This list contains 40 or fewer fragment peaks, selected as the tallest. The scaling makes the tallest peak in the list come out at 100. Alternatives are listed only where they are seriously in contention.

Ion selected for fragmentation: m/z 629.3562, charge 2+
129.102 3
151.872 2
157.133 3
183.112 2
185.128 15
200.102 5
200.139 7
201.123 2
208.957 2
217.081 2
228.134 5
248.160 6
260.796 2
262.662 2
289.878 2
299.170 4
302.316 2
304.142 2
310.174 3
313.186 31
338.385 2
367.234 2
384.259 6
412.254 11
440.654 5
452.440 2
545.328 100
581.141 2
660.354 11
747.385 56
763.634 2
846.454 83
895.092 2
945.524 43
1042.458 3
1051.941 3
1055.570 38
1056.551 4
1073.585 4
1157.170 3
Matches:
- LAQVVSDPSLTK (0.99)
Modifications: none
Formula: C55H96N14O19
Explained intensity: 91%
Bonds covered: 7 of 11
Observed mass: 1256.698 Da
Order not shown by the fragments: L1-A2, P8-L10, T11-K12
What each peak is:
129.102 3 y1-H2O
151.872 2 unknown
157.133 3 a2
183.112 2 SL-H2O internal
185.128 15 b2
200.102 5 AQ internal
200.139 7 QV-CO internal
201.123 2 SL internal
208.957 2 unknown
217.081 2 unknown
228.134 5 QV internal
248.160 6 y2
260.796 2 unknown
262.662 2 unknown
289.878 2 unknown
299.170 4 AQV internal
302.316 2 unknown
304.142 2 unknown
310.174 3 unknown
313.186 31 b3
338.385 2 unknown
367.234 2 unknown
384.259 6 a4
412.254 11 b4
440.654 5 unknown
452.440 2 unknown
545.328 100 y5
581.141 2 unknown
660.354 11 y6
747.385 56 y7
763.634 2 unknown
846.454 83 y8
895.092 2 unknown
945.524 43 y9
1042.458 3 unknown
1051.941 3 unknown
1055.570 38 y10-H2O
1056.551 4 y10-NH3
1073.585 4 y10
1157.170 3 unknown

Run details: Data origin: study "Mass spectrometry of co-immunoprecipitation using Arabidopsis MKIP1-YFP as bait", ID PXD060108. This one is from Arabidopsis thaliana. The proteins had been digested by trypsin. Acquisition was done on Q Exactive. Multiply charged fragments may be listed at their singly charged m/z, since the data were charge-deconvoluted.